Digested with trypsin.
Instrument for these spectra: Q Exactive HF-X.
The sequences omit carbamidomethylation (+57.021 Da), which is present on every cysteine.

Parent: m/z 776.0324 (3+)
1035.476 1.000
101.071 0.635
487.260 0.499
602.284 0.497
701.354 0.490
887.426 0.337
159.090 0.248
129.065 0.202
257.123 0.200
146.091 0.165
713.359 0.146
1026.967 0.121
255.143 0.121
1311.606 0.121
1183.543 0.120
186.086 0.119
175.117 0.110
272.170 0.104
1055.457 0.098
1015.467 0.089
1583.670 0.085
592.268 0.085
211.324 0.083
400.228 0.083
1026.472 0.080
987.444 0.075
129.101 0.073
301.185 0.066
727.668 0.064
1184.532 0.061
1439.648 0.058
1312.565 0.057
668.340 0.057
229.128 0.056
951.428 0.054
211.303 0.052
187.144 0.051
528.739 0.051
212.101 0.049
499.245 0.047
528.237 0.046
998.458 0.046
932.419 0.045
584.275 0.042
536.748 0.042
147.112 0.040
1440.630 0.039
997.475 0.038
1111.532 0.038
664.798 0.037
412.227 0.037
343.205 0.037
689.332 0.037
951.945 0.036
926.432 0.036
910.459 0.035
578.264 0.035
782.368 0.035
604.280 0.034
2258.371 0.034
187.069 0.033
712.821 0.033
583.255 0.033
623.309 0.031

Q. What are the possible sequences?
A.
1) AGQPASRPESGSGEQWVDSGAPR (prob. 0.99)

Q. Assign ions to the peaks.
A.
* 1035.476 = y20²⁺
* 101.071 = a2
* 487.260 = y5
* 602.284 = y6
* 701.354 = y7
* 887.426 = y8
* 159.090 = Imm-W
* 129.065 = b2
* 257.123 = b3
* 1026.967 = y20-NH3²⁺
* 255.143 = y2-NH3
* 1183.543 = y11-H2O
* 186.086 = internal GQ
* 175.117 = y1
* 272.170 = y2
* 592.268 = y11-H2O²⁺
* 400.228 = y4
* 1026.472 = y20-H2O²⁺
* 1184.532 = y11-NH3
* 1439.648 = b15
* 668.340 = b7
* 229.128 = a3
* 951.428 = y18²⁺
* 499.245 = y9-H2O²⁺
* 998.458 = y9-NH3
* 584.275 = y6-H2O
* 997.475 = y9-H2O
* 664.798 = y13-NH3²⁺
* 412.227 = internal PASR
* 343.205 = y3
* 187.069 = internal GE
* 583.255 = b13-NH3²⁺

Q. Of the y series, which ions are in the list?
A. y1, y2, y3, y4, y5, y6, y7, y8, y18 and y20.